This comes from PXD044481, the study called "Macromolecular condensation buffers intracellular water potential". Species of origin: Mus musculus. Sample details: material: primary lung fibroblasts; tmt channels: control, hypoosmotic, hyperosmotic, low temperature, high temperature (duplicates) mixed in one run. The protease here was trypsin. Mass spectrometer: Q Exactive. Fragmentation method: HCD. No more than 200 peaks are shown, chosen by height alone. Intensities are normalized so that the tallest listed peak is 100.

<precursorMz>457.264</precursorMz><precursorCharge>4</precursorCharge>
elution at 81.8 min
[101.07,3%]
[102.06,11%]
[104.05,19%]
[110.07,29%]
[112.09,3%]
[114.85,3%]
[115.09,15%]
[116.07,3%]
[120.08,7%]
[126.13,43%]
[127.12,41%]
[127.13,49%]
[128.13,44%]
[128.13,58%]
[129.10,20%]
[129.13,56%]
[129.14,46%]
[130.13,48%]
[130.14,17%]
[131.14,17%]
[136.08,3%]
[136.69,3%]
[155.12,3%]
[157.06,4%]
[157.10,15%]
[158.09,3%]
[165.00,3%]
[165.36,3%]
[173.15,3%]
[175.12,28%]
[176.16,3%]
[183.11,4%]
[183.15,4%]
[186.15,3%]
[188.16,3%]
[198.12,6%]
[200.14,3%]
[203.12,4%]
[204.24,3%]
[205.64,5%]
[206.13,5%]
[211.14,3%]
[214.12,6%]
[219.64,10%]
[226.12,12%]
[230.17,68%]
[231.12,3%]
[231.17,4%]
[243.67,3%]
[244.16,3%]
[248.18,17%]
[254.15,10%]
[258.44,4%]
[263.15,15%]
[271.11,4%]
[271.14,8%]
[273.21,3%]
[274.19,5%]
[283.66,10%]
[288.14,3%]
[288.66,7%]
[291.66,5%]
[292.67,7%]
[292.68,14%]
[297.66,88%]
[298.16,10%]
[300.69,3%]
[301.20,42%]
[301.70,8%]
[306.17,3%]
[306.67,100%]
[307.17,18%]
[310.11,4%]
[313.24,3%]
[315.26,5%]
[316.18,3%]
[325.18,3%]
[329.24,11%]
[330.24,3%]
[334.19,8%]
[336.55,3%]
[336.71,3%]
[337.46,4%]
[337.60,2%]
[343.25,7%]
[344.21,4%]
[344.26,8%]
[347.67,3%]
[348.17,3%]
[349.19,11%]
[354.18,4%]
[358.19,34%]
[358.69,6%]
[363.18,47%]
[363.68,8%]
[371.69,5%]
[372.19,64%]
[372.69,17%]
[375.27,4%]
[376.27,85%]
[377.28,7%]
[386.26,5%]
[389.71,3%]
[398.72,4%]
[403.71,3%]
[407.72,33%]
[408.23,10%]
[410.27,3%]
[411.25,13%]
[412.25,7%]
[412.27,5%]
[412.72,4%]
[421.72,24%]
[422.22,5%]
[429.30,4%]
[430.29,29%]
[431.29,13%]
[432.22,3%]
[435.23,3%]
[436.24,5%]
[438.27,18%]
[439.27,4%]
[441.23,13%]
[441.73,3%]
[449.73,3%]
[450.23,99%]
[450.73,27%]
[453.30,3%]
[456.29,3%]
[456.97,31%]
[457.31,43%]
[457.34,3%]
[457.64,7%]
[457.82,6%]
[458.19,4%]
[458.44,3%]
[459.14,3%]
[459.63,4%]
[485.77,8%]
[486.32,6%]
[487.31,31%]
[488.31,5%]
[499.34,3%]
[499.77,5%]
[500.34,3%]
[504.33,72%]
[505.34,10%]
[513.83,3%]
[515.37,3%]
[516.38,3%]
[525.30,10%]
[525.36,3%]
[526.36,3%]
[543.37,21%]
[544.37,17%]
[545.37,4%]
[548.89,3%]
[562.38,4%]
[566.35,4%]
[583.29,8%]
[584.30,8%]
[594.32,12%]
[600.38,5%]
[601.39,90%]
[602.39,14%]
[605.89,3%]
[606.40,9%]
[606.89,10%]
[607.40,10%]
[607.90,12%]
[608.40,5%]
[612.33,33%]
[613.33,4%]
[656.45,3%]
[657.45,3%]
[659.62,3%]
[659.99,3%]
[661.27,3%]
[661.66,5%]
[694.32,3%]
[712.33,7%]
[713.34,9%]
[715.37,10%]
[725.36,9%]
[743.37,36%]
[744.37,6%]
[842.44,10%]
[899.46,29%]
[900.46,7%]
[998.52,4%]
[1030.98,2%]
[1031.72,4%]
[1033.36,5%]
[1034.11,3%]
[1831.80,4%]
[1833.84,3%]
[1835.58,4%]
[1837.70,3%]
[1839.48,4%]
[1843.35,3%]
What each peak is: 376.27 -> y(1) | 504.33 -> y(2) | 601.39 -> y(3) | 301.20 -> y(3) 2+ | 438.27 -> b(2) | 219.64 -> b(2) 2+ | 525.30 -> b(3) | 263.15 -> b(3) 2+ | 612.33 -> b(4) | 306.67 -> b(4) 2+ | 743.37 -> b(5) | 372.19 -> b(5) 2+ | 842.44 -> b(6) | 421.72 -> b(6) 2+ | 899.46 -> b(7) | 450.23 -> b(7) 2+ | 998.52 -> b(8) | 499.77 -> b(8) 2+ | 486.32 -> y(2)-H2O | 487.31 -> y(2)-NH3 | 244.16 -> y(2)-NH3 2+ | 292.68 -> y(3)-NH3 2+ | 254.15 -> b(3)-H2O 2+ | 594.32 -> b(4)-H2O | 297.66 -> b(4)-H2O 2+ | 725.36 -> b(5)-H2O | 363.18 -> b(5)-H2O 2+ | 412.72 -> b(6)-H2O 2+ | 441.23 -> b(7)-H2O 2+ | 273.21 -> a(1) | 410.27 -> a(2) | 715.37 -> a(5) | 129.10 -> int VG-CO | 157.10 -> int VG | 183.15 -> int LP-CO | 198.12 -> int PQ-CO | 203.12 -> int MV-CO | 211.14 -> int LP | 214.12 -> int VN | 226.12 -> int PQ | 231.12 -> int MV | 271.14 -> int GVN | 288.14 -> int MVG | 325.18 -> int NLP | 101.07 -> immonium Q | 104.05 -> immonium M | 110.07 -> immonium H | 230.17 -> whole tag | 126.13 -> reporter | 127.12 -> reporter | 127.13 -> reporter | 128.13 -> reporter | 128.13 -> reporter | 129.13 -> reporter | 129.14 -> reporter | 130.13 -> reporter | 130.14 -> reporter | 131.14 -> reporter | 231.17 -> whole tag M+1 | 298.16 -> b(4)-H2O 2+ M+1 | 301.70 -> y(3) 2+ M+1 | 307.17 -> b(4) 2+ M+1 | 363.68 -> b(5)-H2O 2+ M+1 | 372.69 -> b(5) 2+ M+1 | 377.28 -> y(1) M+1 | 422.22 -> b(6) 2+ M+1 | 439.27 -> b(2) M+1 | 441.73 -> b(7)-H2O 2+ M+1 | 450.73 -> b(7) 2+ M+1 | 488.31 -> y(2)-NH3 M+1 | 505.34 -> y(2) M+1 | 602.39 -> y(3) M+1 | 613.33 -> b(4) M+1 | 744.37 -> b(5) M+1 | 900.46 -> b(7) M+1
Peptide candidates:
1. [TMT6plex]-AHSSMVGVNLPQK[TMT6plex] 99%
Mods: a TMT 6/10/11-plex tag on the N-terminus and a TMT 6/10/11-plex tag on K13
Formula: C74[13C]8H138N20[15N]2O22S
Theoretical neutral mass: 1825.0286 Da
Source protein: Phosphoglycerate kinase 1 (Pgk1, P09411)
Position in protein: 172-184
Protein's organism: Mus musculus
Residues whose order the peaks leave open: A1-H2, N9-L10
Likely also present: [TMT6plex]-VTLLEGDHVR [z=3] - 175.12 -> y(1) | 274.19 -> y(2) | 411.25 -> y(3) | 430.29 -> b(2) | 543.37 -> b(3) | 583.29 -> y(5) | 656.45 -> b(4) | 712.33 -> y(6)